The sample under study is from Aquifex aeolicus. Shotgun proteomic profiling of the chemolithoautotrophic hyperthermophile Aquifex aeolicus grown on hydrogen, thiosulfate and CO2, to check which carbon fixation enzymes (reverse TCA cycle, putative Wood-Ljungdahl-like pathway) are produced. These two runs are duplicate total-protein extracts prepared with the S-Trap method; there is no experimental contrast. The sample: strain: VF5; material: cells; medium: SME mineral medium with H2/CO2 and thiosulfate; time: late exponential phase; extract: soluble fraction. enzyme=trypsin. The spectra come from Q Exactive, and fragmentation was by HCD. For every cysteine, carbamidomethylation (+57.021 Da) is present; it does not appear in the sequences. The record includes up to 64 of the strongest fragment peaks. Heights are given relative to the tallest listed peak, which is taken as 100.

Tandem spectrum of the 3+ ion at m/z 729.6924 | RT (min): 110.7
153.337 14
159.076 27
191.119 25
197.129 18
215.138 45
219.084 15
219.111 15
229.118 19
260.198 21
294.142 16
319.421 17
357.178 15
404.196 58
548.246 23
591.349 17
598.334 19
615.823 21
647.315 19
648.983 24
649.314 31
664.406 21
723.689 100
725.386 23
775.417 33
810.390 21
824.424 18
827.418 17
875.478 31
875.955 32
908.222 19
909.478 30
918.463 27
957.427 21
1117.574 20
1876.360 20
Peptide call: ELGHEVYELDLDKELPCK, probability 0.60
Precursor neutral mass: 2186.055 Da
Ion assignments:
| m/z | ion |
|---|---|
| 215.138 | a2 |
| 219.111 | b4^2 |
| 404.196 | y3 |
| 548.246 | b5-H2O |
| 615.823 | y10^2 |
| 647.315 | b6-H2O |
| 648.983 | y16^3 |
| 649.314 | y16^3 M+1 |
| 723.689 | p-H2O^3 |
| 957.427 | b8 |